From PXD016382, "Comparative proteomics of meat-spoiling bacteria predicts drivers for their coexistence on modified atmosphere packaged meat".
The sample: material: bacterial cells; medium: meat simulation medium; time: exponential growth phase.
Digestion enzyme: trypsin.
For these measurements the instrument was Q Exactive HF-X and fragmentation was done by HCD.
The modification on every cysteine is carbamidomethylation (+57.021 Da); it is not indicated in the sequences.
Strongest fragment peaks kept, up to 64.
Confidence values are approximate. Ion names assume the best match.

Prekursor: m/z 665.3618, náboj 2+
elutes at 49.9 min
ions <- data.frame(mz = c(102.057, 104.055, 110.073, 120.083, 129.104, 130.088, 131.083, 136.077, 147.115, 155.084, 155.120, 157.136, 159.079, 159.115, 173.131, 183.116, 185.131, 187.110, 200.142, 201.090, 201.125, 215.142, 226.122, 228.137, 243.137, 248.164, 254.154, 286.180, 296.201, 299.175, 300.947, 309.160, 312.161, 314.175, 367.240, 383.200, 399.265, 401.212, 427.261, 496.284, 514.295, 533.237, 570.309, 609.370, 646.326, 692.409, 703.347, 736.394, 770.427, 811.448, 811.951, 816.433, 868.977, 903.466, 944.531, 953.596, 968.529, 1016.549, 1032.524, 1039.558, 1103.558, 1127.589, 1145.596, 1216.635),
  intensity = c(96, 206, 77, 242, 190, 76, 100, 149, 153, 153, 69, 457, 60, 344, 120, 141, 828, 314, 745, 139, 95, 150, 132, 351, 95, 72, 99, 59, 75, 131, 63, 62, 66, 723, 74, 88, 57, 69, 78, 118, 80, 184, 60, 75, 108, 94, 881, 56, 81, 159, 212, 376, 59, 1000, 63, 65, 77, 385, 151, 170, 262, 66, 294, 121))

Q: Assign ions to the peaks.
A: 533.237 y4, 646.326 y5 +L, 703.347 y6 +G, 816.433 y7 +L, 903.466 y8 +S, 1016.549 y9 +L, 1145.596 y10 +E, 1216.635 y11 +A, 185.131 b2 +LA, 314.175 b3 +E, 427.261 b4 +L, 514.295 b5 +S, 953.596 b9, 1127.589 y10-H2O, 496.284 b5-H2O, 609.370 b6-H2O, 157.136 a2, 286.180 a3, 399.265 a4, 173.131 int(LS-CO), 183.116 int(LS-H2O), 201.090 int(AE), 201.125 int(LS), 215.142 int(EL-CO), 243.137 int(EL), 102.057 imm. E

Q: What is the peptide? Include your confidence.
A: LAELSLGLRQDD - high, 99%

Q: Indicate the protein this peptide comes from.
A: DNA-directed RNA polymerase subunit alpha (rpoA, A0A2R7ZUH6, Carnobacterium divergens), residues 303 to 314; number of other genes with the same peptide: 1.

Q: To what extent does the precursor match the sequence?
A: Theory gives m/z 665.3541; the error is then +11.6 ppm.

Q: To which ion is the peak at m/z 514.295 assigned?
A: The ion b5 gives the peak at m/z 514.295; it corresponds to the first 5 residues (LAELS), charge 1+.

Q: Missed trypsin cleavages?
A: Missed sites: 1, after R9.